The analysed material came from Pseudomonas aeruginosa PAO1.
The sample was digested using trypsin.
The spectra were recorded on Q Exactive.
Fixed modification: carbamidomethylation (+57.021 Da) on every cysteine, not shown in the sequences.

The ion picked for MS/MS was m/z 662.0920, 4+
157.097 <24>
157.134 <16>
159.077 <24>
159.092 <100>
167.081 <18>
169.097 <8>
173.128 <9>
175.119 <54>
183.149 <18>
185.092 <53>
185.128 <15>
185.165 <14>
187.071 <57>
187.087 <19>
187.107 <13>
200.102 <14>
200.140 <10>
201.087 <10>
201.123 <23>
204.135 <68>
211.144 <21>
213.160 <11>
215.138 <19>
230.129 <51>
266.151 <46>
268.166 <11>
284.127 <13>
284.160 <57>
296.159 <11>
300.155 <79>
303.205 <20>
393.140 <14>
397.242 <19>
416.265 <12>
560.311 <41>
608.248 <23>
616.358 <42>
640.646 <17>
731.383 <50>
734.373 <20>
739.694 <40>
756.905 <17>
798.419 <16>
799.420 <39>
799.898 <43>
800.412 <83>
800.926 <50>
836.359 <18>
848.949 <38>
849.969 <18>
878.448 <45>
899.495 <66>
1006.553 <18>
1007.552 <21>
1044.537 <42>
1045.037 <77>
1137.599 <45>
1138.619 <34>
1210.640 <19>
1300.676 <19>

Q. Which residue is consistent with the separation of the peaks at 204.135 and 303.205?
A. A residue mass of 99.068, that of valine (V), matches the observed gap of 99.070.

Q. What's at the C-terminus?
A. It is lysine (K).

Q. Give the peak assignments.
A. 204.135 y2; 303.205 y3; 560.311 y5; 899.495 y8; 1137.599 y10; 1300.676 y11; 756.905 y13 2+; 848.949 y15 2+; 200.102 b2; 608.248 b5; 836.359 b7; 187.107 y2-NH3; 266.151 int. PSV-H2O; 284.160 int. PSV; 393.140 int. NYD; 397.242 int. IPSV; 159.092 imm W

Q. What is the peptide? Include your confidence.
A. AQMNYDLIPSVIYTHPEIAWVGK
Estimated probability: 0.99
Close rivals: none found